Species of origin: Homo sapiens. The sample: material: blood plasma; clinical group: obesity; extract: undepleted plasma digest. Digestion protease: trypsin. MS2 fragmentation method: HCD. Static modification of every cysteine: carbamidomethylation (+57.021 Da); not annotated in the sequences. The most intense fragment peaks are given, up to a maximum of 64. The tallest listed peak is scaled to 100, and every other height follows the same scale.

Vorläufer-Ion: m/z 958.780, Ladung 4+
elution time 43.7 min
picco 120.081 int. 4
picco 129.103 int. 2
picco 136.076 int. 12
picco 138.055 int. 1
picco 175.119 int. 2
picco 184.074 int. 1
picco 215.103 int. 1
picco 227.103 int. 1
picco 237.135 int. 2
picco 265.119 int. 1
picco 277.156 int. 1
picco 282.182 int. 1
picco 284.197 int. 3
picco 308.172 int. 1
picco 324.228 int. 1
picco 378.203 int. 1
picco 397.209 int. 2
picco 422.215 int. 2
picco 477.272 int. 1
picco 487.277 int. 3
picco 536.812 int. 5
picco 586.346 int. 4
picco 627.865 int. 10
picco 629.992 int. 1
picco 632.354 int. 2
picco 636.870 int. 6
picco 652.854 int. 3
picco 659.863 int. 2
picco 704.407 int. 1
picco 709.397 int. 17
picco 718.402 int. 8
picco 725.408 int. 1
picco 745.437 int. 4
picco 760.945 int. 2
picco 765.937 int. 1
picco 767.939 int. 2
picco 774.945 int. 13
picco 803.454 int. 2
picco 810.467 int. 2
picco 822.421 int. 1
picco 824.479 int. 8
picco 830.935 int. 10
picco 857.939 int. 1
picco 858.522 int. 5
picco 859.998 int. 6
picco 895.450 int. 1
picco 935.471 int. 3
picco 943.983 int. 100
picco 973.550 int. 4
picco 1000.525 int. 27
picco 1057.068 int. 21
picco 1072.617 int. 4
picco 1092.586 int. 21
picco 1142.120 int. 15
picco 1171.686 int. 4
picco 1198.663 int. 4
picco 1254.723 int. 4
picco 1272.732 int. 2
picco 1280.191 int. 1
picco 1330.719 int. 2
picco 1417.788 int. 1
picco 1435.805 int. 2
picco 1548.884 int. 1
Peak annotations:
175.12,y1
830.94,y14^2+
895.45,y15^2+
943.98,y16^2+
1000.53,y17^2+
1057.07,y18^2+
1092.59,y19^2+
1142.12,y20^2+
1198.66,y21^2+
1280.19,y22^2+
1330.72,y23^2+
237.14,b2
308.17,b3
422.22,b4
632.35,b6
745.44,b7
858.52,b8
973.55,b9
487.28,b9^2+
1072.62,b10
536.81,b10^2+
1171.69,b11
586.35,b11^2+
1272.73,b12
636.87,b12^2+
1435.81,b13
718.40,b13^2+
1548.88,b14
774.95,b14^2+
824.48,b15^2+
860.00,b16^2+
822.42,y14-NH3^2+
935.47,y16-NH3^2+
1254.72,b12-H2O
627.87,b12-H2O^2+
1417.79,b13-H2O
709.40,b13-H2O^2+
765.94,b14-H2O^2+
215.10,DV internal
227.10,PE internal
265.12,TY internal
277.16,YL internal
284.20,LVA internal
324.23,PLL internal
378.20,TYL internal
477.27,VTYL internal
120.08,immonium F
136.08,immonium Y
Call: VHANPLLIDVVTYLVALIPEPSAQQLREIFNMAR isolated at M+1
ID confidence: 0.90
Runners-up: nothing close
Chemical formula: C175H284N46O48S
Calculated monoisotopic mass: 3830.0917 Da
Explained intensity: 93%
Protein match: Apolipoprotein B-100 (APOB, P04114)
Residues: 401-434
Precursor neutral mass: 3831.091 Da (M+1 peak)
Stretches of unproven order: V1-H2, P5-L6, P21-A33